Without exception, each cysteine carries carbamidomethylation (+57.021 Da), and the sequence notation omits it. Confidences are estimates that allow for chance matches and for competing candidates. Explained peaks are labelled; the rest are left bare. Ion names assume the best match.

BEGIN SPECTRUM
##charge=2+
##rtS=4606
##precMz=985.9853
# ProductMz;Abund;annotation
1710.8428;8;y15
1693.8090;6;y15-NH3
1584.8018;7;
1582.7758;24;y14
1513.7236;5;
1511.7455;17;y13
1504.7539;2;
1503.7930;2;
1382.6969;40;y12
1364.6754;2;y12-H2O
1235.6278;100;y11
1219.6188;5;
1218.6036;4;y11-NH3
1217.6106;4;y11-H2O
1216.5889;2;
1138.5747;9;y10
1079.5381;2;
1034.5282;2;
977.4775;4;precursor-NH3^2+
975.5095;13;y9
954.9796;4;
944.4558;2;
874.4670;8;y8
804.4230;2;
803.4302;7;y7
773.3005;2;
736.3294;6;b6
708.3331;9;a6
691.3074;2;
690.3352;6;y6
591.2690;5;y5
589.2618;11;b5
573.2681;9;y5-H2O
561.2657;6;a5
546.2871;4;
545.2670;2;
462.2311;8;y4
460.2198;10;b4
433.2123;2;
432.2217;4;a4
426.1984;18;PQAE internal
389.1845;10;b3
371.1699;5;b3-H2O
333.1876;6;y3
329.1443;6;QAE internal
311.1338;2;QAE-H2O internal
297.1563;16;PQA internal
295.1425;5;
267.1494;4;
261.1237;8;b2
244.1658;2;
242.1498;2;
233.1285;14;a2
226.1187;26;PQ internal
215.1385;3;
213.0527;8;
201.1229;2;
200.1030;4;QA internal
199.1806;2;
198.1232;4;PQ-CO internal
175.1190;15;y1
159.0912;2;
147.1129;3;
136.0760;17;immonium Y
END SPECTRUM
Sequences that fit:
* YPQAEFPYTALVEESAR (prob. 90%)
PTMs: none
Precursor mass error: +7.0 ppm
Share of listed intensity explained: 86%
Bonds covered: 14 of 16
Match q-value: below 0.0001
Protein's organism: Dreissena polymorpha
Neutral mass: 1969.956 Da
Order not fixed by the main ion series: Y1-P2, S15-A16

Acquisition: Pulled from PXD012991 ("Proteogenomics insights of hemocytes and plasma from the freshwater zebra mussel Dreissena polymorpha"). Species sampled: Dreissena polymorpha. For digestion, trypsin was used. The mass spectrometer was Q Exactive.